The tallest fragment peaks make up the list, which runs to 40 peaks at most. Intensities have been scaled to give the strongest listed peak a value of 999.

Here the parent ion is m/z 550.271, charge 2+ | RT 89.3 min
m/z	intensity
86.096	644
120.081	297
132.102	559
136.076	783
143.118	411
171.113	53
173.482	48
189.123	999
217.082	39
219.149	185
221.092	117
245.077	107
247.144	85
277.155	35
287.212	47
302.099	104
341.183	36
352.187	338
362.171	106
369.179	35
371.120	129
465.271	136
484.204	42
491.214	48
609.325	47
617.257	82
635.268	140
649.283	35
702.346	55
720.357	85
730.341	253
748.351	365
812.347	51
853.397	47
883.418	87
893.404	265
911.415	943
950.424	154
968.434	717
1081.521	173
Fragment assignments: y1 132.102, y2 189.123, y3 352.187, y4 465.271, y6 609.325, y8 853.397, b2 247.144, b3 362.171, b4 491.214, b6 635.268, b7 748.351, b8 911.415, b9 968.434, y2-H2O 171.113, y7-H2O 720.357, b6-H2O 617.257, b7-H2O 730.341, b8-H2O 893.404, b9-H2O 950.424, a2 219.149, a8 883.418, int(DE-CO) 217.082, int(YG) 221.092, int(DE) 245.077, int(LY) 277.155, int(DEG) 302.099, immonium L/I 86.096, immonium F 120.081, immonium Y 136.076
Interpretation: FVDEGSLYGL [0.99]
PTMs: none; Bond coverage: 7 of 9; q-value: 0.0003

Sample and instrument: The biological material was derived from Homo sapiens. The sample: run type: fraction series; strain: SK-N-MC expressing HLA-A*02:01; material: cells; health: Ewing sarcoma; treatment: untreated; extract: HLA class I peptides (bb7.2 immunoprecipitation); fraction: 5. A protease was not used on the sample before the peptides were measured. What were the spectra measured on? Orbitrap Fusion.